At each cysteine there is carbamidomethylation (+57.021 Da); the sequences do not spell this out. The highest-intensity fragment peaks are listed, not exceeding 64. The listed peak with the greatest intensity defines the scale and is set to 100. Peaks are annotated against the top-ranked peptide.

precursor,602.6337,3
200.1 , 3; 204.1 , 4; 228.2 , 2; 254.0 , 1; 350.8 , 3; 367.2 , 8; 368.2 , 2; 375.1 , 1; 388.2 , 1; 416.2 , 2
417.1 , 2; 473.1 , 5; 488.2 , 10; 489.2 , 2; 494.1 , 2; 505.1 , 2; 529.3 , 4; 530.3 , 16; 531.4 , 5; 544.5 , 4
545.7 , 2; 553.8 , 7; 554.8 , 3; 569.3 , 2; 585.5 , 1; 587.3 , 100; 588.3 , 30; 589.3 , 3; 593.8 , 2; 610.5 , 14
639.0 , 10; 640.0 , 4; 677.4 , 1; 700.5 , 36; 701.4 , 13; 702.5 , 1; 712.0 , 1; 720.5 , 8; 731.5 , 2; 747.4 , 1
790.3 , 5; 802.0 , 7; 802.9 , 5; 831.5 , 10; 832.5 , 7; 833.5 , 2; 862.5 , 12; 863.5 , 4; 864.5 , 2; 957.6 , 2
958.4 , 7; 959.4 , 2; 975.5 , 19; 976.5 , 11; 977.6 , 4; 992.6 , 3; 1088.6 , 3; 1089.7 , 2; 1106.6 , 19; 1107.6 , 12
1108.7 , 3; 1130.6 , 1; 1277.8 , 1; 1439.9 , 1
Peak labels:
204.1 → y2 +GK
367.2 → y3 +Y
530.3 → y4 +Y
587.3 → y5 +G
700.5 → y6 +L
350.8 → y6++
831.5 → y7 +M
473.1 → y8++ +L
1130.6 → y10 +AD
228.2 → b2 +NL
529.3 → b5 +TAE
862.5 → b8 +FAD
975.5 → b9 +L
488.2 → b9++
1106.6 → b10 +M
553.8 → b10++
610.5 → b11++ +L
639.0 → b12++ +G
720.5 → b13++ +Y
802.0 → b14++ +Y
958.4 → b9-NH3
1088.6 → b10-H2O
200.1 → a2
368.2 → y3 iso1
531.4 → y4 iso1
588.3 → y5 iso1
701.4 → y6 iso1
832.5 → y7 iso1
863.5 → b8 iso1
959.4 → b9-NH3 iso1
976.5 → b9 iso1
1089.7 → b10-H2O iso1
1107.6 → b10 iso1
Candidates, best first:
1. NLTAEFADLMLGYYGK - almost certain
Calculated monoisotopic mass: 1804.8706 Da; Bond coverage: 10 of 15; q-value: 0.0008; Order not shown by the fragments: N1-L2, T3-E5, A7-D8, G15-K16

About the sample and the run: Species sampled: Cutibacterium granulosum DSM 20700. Digest: trypsin. Mass spectrometer: Orbitrap Fusion Lumos. Fragmentation method: CID. Fragments were measured at unit resolution, so match them within 0.5 m/z.